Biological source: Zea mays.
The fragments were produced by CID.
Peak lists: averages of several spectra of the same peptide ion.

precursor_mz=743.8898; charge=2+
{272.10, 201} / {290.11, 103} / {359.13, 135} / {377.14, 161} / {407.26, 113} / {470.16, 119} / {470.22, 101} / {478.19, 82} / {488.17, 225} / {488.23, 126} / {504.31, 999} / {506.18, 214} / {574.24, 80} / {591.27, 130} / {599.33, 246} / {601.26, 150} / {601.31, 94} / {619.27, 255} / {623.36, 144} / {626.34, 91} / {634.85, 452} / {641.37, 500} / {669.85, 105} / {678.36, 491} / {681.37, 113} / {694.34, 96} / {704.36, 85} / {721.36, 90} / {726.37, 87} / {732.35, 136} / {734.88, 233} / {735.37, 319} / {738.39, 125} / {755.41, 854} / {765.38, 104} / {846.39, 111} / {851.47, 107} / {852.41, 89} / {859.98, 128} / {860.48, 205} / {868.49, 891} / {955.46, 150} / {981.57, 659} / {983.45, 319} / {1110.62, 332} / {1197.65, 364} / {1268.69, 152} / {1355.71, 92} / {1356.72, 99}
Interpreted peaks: 407.26 = y3, 504.31 = y4, 641.37 = y5, 755.41 = y6, 868.49 = y7, 981.57 = y8, 1110.62 = y9, 1197.65 = y10, 599.33 = y10(2+), 1268.69 = y11, 634.85 = y11(2+), 1355.71 = y12, 678.36 = y12(2+), 290.11 = b3, 377.14 = b4, 506.18 = b5, 619.27 = b6, 732.35 = b7, 846.39 = b8, 983.45 = b9, 738.39 = y6-NH3, 851.47 = y7-NH3, 669.85 = y12-NH3(2+), 272.10 = b3-H2O, 359.13 = b4-H2O, 488.17 = b5-H2O, 601.26 = b6-H2O, 478.19 = a5, 591.27 = a6, 704.36 = a7, 955.46 = a9, 734.88 = p-H2O(2+), 735.37 = p-NH3(2+), 1356.72 = y12 iso1
Best hit: MSASELLNHPFLK 0.99
Modified residues: none; Monoisotopic mass: 1485.7650 Da